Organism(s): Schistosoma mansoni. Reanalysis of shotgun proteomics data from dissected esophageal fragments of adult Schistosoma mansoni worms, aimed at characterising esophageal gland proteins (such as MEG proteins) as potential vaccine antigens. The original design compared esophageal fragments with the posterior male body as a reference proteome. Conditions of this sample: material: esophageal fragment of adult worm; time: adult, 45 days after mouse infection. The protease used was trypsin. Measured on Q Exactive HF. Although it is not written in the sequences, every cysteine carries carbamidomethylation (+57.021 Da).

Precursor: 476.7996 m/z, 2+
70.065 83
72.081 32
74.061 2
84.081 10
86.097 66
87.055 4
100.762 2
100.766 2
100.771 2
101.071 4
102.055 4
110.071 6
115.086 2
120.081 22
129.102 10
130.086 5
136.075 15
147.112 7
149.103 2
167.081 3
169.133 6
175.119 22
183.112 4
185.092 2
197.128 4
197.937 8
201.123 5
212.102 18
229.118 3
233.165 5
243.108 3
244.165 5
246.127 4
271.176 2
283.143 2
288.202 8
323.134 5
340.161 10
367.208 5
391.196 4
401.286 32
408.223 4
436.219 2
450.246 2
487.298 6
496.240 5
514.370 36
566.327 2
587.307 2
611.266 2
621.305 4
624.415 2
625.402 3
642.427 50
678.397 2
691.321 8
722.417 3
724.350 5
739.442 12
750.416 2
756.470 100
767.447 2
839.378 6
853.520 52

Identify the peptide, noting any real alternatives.
VPNQILIR (99%)

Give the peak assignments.
70.065: imm P
72.081: imm V
86.097: imm L/I
87.055: imm N
101.071: imm Q
169.133: a2+
175.119: y1+
197.128: b2+
212.102: internal PN
243.108: internal NQ
271.176: y2-NH3+
288.202: y2+
340.161: internal PNQ
401.286: y3+
514.370: y4+
566.327: internal PNQIL
625.402: y5-NH3+
642.427: y5+
739.442: y6-NH3+
756.470: y6+
853.520: y7+